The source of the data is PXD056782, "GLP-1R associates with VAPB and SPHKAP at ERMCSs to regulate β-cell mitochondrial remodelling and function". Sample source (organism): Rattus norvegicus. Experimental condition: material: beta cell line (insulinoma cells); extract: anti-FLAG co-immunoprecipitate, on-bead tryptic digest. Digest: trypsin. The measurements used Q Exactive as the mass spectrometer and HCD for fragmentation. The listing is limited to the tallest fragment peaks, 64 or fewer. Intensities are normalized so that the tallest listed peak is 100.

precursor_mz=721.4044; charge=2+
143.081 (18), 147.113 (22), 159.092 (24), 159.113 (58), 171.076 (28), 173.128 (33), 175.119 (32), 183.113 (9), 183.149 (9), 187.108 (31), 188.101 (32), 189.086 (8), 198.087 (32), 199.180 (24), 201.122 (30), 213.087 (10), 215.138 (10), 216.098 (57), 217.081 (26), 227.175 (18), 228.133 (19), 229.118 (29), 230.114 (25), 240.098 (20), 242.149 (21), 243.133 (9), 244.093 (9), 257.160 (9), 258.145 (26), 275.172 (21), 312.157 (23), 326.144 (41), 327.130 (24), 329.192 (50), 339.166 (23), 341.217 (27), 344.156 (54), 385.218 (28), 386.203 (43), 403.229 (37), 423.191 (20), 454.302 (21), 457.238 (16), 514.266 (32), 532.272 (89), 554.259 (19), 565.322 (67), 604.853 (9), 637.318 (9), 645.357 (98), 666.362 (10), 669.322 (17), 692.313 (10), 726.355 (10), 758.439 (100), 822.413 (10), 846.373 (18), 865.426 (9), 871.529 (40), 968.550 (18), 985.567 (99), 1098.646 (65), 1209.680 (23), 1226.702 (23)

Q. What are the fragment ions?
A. 147.113 (y1 +K) | 275.172 (y2 +Q) | 403.229 (y3 +Q) | 532.272 (y4 +E) | 645.357 (y5 +L) | 758.439 (y6 +L) | 871.529 (y7 +L) | 985.567 (y8 +N) | 1098.646 (y9 +L) | 1226.702 (y10 +Q) | 216.098 (b2 +NT) | 344.156 (b3 +Q) | 457.238 (b4 +L) | 257.160 (y2-H2O) | 258.145 (y2-NH3) | 385.218 (y3-H2O) | 386.203 (y3-NH3) | 514.266 (y4-H2O) | 968.550 (y8-NH3) | 1209.680 (y10-NH3) | 604.853 (y10-H2O++) | 198.087 (b2-H2O) | 326.144 (b3-H2O) | 327.130 (b3-NH3) | 554.259 (b5-NH3) | 666.362 (b6-H2O) | 188.101 (a2) | 199.180 (int. LL-CO) | 215.138 (int. LE-CO) | 227.175 (int. LL) | 228.133 (int. LN) | 230.114 (int. TQ) | 242.149 (int. QL) | 243.133 (int. LE) | 341.217 (int. LNL) | 454.302 (int. LNLL)

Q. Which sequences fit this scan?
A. NTQLNLLLEQQK
Confidence: secure, 99%

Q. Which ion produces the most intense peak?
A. That peak, m/z 758.439, is y6: the last 6 residues (LLEQQK), charge 1+.

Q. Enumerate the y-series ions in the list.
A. y1, y2, y3, y4, y5, y6, y7, y8, y9 and y10.

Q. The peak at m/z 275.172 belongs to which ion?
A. Ion y2 is the peak at m/z 275.172: the last 2 residues (QK), charge 1+.

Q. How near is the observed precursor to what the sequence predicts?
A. Theory gives m/z 721.4041; the error is then +0.4 ppm.